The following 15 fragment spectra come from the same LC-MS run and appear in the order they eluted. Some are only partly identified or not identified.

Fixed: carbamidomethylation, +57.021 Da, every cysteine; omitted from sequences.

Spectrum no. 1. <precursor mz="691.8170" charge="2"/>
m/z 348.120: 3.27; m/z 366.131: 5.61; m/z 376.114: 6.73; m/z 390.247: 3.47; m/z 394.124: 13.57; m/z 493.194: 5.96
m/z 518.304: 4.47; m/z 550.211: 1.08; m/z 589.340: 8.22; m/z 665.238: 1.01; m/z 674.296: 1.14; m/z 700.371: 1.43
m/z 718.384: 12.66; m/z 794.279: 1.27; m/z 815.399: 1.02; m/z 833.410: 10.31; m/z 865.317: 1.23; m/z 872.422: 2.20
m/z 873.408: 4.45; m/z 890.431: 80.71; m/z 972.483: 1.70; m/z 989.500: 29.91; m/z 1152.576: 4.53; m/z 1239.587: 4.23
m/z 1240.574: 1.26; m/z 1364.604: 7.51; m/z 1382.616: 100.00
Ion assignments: nothing assigned
Peptide matches: unidentified

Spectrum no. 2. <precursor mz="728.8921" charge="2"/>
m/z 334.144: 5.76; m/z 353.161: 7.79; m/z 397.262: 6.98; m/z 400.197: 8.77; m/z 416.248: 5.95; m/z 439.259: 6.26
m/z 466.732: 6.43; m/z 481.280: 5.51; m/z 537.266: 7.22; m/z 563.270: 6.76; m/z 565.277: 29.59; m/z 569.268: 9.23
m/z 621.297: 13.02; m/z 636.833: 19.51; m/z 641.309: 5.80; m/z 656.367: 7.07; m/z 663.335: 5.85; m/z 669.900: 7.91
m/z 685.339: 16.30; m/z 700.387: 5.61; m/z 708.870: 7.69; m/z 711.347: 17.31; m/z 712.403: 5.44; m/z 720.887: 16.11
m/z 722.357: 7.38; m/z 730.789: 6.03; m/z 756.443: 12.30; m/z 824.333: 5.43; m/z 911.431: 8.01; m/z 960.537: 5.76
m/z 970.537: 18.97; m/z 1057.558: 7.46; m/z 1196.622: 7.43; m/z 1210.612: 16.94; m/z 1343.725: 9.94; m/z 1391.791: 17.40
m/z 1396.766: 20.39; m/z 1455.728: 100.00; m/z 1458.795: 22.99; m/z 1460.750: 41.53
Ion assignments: y3 (397.262), y6 (656.367), y9 (970.537), y10 (1057.558), y12^2 (636.833), y13-18^2 (663.335)
Peptide matches: {"LANTSNTVTSAHIK": "fairly high, 85%", "another sequence or form": "very low, 15%"}
Matched intensity: 12%
Bond coverage: 5 of 13
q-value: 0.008
Order taken from the database: L1-A2, N3-T4, N6-V8, T9-A11, H12-K14

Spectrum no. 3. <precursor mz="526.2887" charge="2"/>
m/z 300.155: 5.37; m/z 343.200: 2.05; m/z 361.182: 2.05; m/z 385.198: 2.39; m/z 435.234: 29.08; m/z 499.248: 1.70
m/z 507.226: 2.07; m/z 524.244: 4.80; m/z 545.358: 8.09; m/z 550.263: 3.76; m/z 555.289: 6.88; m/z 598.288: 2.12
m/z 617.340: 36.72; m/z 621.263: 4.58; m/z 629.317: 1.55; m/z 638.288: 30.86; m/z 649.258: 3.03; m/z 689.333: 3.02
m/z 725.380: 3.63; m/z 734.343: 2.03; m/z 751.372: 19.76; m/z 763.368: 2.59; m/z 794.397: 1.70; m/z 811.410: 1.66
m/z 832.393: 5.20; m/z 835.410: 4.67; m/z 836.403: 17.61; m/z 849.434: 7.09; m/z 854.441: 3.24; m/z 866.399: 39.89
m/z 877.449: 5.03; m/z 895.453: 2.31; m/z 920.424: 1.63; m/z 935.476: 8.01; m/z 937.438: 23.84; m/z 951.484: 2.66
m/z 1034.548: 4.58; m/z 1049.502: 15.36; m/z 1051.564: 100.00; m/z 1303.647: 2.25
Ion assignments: y3 (435.234), y4 (550.263), b5 (617.340), b7 (877.449), y5-17 (689.333), y6-18 (835.410), y6-17 (836.403), y7-17 (935.476), p (1051.564)
Peptide matches: {"VVFRDPYR": "medium, 70%", "another sequence or form": "very low, 30%"}
Probable co-eluting peptide: LADINYEGR [z=2] - b3 (300.155), y3 (361.182), y4 (524.244), y5 (638.288), y6 (751.372), y7 (866.399), y8 (937.438)

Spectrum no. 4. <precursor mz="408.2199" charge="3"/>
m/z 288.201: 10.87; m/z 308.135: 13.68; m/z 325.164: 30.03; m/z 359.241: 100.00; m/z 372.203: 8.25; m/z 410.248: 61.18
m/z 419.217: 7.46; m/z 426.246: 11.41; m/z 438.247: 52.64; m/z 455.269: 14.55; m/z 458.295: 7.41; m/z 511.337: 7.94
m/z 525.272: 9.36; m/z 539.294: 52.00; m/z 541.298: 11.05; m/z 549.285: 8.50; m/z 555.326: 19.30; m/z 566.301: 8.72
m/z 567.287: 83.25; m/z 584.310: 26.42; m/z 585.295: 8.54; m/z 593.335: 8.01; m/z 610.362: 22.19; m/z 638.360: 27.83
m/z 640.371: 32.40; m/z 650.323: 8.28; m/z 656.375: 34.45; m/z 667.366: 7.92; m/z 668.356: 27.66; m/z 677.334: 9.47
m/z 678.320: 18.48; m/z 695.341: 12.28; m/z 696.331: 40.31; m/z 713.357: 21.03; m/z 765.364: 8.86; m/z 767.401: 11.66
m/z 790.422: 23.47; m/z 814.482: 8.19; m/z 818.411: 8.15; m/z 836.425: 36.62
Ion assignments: nothing assigned
Peptide matches: unassigned

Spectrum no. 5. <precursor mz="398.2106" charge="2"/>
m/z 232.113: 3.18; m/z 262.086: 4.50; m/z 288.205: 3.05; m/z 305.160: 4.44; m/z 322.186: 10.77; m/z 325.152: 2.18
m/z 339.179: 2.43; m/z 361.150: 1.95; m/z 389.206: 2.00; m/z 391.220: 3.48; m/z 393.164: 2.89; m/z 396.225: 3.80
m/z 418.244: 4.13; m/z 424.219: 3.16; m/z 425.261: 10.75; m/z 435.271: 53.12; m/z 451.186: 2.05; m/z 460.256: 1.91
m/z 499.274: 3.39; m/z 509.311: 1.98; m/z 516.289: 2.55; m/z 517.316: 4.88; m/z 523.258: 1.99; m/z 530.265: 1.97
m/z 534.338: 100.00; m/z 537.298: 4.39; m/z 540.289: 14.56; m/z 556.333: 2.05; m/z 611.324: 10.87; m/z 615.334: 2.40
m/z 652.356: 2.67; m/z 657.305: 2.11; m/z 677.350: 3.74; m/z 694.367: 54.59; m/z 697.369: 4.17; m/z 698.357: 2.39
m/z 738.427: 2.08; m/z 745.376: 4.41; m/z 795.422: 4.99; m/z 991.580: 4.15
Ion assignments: nothing assigned
Peptide matches: unidentified

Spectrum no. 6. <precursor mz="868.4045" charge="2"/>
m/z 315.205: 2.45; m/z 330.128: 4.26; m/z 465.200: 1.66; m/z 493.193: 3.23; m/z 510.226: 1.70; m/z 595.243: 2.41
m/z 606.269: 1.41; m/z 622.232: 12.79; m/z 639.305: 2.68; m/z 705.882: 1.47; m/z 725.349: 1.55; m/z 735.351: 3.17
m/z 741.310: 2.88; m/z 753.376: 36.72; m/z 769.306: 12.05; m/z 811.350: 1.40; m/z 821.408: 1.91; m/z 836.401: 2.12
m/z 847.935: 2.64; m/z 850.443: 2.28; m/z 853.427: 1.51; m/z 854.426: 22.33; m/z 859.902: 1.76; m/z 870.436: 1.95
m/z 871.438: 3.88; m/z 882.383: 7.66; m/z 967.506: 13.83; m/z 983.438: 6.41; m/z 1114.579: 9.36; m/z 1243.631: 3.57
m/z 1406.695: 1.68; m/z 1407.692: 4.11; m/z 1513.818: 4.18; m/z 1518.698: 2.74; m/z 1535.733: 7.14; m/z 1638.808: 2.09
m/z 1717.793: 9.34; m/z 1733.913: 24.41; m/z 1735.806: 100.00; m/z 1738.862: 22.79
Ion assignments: nothing assigned
Peptide matches: unassigned

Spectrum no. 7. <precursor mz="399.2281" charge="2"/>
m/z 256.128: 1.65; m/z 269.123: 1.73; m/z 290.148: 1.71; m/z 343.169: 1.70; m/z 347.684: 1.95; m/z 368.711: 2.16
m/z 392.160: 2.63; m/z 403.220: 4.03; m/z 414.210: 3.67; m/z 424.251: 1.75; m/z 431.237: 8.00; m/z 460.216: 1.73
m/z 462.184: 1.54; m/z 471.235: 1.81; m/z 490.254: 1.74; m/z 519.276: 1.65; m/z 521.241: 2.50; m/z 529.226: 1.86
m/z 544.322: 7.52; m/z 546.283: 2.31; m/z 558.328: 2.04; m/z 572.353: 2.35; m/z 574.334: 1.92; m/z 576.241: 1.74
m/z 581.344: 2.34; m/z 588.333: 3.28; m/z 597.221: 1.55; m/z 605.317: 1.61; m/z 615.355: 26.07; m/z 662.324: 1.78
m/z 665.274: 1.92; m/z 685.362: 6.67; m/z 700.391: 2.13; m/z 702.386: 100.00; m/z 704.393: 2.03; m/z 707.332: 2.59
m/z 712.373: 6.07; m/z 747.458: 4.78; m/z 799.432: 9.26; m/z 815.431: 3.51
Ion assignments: nothing assigned
Peptide matches: unknown

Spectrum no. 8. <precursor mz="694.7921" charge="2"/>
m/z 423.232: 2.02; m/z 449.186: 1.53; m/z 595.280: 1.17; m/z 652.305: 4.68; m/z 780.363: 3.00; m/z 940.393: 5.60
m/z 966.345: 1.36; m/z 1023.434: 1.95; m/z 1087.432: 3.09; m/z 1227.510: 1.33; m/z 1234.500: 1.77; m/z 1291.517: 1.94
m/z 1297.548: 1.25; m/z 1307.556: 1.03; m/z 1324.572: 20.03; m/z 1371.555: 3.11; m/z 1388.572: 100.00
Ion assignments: nothing assigned
Peptide matches: no confident match

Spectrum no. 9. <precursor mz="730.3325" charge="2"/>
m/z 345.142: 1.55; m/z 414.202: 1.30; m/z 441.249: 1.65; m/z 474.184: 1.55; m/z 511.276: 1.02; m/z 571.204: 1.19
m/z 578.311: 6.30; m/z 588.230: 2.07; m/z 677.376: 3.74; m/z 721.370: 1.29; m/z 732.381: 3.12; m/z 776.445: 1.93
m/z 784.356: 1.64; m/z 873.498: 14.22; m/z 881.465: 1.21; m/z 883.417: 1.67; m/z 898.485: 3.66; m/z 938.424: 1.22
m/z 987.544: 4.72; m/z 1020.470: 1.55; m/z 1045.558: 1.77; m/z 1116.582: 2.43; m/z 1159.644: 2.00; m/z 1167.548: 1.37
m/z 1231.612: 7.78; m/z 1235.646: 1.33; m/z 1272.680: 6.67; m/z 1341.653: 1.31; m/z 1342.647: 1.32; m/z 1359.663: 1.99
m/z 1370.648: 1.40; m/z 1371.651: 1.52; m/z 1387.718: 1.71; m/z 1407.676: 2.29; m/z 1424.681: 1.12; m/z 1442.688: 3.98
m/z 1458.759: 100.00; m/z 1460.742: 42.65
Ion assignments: nothing assigned
Peptide matches: no reliable match

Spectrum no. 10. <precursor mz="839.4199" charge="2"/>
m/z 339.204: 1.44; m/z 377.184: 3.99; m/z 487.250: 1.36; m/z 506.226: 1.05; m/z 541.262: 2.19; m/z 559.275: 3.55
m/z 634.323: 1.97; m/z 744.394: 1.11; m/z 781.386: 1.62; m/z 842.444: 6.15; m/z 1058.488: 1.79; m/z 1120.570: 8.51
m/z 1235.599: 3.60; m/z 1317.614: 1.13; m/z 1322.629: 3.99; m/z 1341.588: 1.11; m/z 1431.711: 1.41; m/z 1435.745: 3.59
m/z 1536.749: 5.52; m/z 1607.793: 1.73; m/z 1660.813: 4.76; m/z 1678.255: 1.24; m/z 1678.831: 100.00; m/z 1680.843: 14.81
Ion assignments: nothing assigned
Peptide matches: no peptide assigned

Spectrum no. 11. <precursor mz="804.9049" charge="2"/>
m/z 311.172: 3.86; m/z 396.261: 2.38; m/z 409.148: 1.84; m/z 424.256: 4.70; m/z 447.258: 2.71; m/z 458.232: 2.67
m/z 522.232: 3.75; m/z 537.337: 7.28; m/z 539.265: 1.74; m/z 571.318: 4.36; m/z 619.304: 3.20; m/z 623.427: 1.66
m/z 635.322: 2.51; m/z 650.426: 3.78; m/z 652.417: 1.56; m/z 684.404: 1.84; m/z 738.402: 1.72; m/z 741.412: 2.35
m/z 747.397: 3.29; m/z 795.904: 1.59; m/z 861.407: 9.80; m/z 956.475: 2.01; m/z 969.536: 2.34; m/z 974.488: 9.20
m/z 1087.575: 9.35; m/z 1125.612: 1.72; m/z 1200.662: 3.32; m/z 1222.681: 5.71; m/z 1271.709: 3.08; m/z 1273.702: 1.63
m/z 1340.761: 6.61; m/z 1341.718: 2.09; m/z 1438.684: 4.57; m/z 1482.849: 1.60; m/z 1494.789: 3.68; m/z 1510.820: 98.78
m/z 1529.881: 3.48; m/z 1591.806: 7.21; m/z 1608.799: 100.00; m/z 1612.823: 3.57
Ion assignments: nothing assigned
Peptide matches: unidentified

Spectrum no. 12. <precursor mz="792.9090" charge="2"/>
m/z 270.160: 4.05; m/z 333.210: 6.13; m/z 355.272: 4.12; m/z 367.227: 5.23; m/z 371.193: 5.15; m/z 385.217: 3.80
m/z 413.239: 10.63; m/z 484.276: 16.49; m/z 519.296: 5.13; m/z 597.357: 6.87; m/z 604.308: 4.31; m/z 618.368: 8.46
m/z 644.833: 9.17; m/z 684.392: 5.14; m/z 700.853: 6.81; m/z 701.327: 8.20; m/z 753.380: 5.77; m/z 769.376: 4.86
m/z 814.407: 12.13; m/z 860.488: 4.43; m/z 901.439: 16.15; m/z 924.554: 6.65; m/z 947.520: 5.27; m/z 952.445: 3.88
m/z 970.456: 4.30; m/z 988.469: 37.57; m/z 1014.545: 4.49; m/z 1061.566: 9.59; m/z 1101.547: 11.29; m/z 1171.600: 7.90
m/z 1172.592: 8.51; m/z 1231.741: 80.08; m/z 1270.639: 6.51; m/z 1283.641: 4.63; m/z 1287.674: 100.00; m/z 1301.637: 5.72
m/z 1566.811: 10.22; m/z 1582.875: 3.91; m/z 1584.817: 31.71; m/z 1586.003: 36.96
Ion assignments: nothing assigned
Peptide matches: no reliable match

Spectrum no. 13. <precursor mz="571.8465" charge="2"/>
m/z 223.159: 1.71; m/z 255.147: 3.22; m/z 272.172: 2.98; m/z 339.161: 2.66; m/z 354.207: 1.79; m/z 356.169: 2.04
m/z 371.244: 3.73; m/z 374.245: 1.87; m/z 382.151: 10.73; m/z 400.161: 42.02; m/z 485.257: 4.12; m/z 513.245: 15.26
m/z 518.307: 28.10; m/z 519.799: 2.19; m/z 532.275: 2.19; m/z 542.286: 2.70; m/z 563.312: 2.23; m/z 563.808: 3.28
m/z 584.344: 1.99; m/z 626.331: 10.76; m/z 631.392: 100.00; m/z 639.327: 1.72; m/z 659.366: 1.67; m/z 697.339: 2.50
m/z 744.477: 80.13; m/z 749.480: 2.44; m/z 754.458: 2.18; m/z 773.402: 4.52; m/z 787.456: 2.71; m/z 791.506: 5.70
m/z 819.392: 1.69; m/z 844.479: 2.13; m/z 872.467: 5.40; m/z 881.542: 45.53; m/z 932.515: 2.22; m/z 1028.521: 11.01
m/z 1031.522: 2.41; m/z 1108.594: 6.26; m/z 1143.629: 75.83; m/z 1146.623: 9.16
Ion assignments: nothing assigned
Peptide matches: no reliable match

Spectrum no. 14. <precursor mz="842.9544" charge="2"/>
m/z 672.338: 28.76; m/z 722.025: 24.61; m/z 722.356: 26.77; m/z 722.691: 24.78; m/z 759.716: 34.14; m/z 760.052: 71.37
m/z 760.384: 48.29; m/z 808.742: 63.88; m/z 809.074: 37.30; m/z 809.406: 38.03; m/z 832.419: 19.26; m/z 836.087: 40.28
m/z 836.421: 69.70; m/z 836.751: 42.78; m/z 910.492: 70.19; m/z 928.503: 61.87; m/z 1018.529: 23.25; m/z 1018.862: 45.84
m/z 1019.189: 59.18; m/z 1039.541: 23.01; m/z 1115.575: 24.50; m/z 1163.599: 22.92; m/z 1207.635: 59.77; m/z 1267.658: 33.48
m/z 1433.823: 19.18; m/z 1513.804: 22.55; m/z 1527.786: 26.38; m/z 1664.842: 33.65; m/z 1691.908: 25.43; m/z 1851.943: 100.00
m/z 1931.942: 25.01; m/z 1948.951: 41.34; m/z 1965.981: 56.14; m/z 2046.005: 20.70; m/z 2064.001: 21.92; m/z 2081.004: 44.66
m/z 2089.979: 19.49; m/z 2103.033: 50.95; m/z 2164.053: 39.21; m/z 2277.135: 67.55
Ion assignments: nothing assigned
Peptide matches: no reliable match

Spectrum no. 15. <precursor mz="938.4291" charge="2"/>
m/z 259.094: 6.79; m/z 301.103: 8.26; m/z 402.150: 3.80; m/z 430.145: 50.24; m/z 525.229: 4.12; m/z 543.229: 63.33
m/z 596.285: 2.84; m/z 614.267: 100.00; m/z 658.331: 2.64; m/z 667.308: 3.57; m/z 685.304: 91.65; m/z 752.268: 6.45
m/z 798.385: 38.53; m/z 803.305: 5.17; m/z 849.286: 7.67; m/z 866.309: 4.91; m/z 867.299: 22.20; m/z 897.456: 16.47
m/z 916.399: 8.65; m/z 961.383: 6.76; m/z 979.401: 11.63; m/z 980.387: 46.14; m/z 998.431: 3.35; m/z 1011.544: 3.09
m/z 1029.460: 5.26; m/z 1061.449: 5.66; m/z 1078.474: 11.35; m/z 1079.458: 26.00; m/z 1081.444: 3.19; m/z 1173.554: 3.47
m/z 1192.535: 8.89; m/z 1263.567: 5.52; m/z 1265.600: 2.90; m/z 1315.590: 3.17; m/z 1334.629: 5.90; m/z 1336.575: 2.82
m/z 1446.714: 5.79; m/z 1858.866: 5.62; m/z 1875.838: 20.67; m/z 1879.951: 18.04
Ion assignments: nothing assigned
Peptide matches: unidentified

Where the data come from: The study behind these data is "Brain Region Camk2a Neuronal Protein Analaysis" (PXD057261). Biological source: Mus musculus. Camk2a+ excitatory neurons in mice were labelled in vivo with a cell-type-specific BONCAT tool (mutant PheRS expressed under Camk2a-Cre), brain regions were dissected, and labelled nascent proteins were enriched and analysed by LC-MS. These runs compare cortex from a BONCAT transgenic mouse with a wild-type background control to identify labelled neuronal proteins. Sample details: extract: BONCAT-labelled protein enrichment (DBCO beads). The protease used was trypsin. Which instrument? timsTOF Pro.